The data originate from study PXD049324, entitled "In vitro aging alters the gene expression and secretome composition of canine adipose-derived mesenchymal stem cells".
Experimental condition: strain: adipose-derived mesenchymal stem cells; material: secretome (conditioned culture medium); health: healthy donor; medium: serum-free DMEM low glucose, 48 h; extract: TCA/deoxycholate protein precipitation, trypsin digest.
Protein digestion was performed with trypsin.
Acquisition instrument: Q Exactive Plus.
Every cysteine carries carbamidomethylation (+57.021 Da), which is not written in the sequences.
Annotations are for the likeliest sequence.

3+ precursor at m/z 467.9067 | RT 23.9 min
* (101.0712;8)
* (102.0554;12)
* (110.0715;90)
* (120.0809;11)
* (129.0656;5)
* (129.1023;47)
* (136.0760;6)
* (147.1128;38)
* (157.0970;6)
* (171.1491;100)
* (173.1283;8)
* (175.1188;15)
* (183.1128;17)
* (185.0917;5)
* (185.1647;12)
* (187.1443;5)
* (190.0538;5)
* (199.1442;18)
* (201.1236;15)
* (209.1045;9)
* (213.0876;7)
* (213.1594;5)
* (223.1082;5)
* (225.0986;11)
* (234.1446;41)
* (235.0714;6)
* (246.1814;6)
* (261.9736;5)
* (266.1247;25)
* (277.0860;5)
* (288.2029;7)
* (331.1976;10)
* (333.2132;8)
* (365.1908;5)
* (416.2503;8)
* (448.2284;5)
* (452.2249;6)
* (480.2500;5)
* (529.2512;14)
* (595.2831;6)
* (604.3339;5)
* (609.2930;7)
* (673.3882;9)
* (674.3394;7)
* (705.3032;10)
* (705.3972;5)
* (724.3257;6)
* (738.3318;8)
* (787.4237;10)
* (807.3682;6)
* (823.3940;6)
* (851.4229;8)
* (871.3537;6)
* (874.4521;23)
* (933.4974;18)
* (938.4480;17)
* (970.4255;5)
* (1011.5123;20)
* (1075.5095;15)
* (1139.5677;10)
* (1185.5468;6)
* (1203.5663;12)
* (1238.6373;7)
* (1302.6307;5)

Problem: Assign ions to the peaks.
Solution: 147.1128 y1; 234.1446 y2; 333.2132 y3; 480.2500 y4; 609.2930 y5; 738.3318 y6; 851.4229 y7; 938.4480 y8; 1075.5095 y9; 1203.5663 y11; 1302.6307 y12; 199.1442 b2; 129.1023 y1-18; 416.2503 y4-64; 674.3394 y6-64; 787.4237 y7-64; 874.4521 y8-64; 1011.5123 y9-64; 529.2512 y9-18(2+); 1139.5677 y11-64; 1185.5468 y11-18; 1238.6373 y12-64; 171.1491 a2; 101.0712 int GA-28; 129.0656 int GA; 157.0970 int VG; 173.1283 int SL-28; 183.1128 int SL-18; 201.1236 int SL; 209.1045 int AH; 225.0986 int HS; 266.1247 int GAH; 277.0860 int EM(+15.99); 365.1908 int VGAH; 102.0554 imm. E; 110.0715 imm. H

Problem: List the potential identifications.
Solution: VVGAHSLEEM(+15.99)VSK
How sure: 0.99
Could also be: none in contention

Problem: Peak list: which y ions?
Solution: y1, y2, y3, y4, y5, y6, y7, y8, y9, y11 and y12.